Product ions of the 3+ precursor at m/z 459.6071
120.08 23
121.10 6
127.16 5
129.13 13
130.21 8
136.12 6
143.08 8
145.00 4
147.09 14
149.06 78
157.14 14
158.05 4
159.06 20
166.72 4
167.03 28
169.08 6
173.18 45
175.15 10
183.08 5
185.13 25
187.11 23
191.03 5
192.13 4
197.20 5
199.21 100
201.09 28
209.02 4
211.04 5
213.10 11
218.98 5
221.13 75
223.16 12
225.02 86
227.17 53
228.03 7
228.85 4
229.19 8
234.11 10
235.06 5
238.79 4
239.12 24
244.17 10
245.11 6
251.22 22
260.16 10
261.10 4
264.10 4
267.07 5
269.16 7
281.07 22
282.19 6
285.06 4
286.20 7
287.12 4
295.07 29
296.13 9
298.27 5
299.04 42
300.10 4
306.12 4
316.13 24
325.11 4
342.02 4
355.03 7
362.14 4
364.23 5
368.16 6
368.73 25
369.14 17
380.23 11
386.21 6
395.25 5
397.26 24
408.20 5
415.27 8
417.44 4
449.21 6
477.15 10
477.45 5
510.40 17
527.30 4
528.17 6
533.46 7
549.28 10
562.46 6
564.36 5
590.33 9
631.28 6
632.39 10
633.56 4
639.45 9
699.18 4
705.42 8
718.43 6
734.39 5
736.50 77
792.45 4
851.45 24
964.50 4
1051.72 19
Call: LLVSLDPELHLK
Conf.: 99%
Modified residues: none; Chemical formula: C64H109N15O18; Monoisotopic mass: 1375.8075 Da; Share of listed intensity explained: 29%; Backbone bonds with an ion: 11 of 11; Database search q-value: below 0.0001; Taxon: Prymnesium parvum; Order not shown by the fragments: none
Explained peaks:
y1	147.09
y2	260.16
y3	397.26
y4	510.40
y5	639.45
y6	736.50
y6^2	368.73
y7	851.45
y8	964.50
y9	1051.72
y11^2	632.39
b2	227.17
y1-H2O	129.13
y3-NH3	380.23
b4-H2O	395.25
a2	199.21
a3	298.27

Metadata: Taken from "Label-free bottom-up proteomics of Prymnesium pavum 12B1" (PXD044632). organism=Prymnesium parvum. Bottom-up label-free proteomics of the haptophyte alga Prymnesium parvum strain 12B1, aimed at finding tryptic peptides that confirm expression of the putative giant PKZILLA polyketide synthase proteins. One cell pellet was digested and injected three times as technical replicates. Proteins were subjected to digestion with trypsin. Instrument: Orbitrap Fusion, HCD. Fragments were measured at unit resolution, so match them within 0.5 m/z.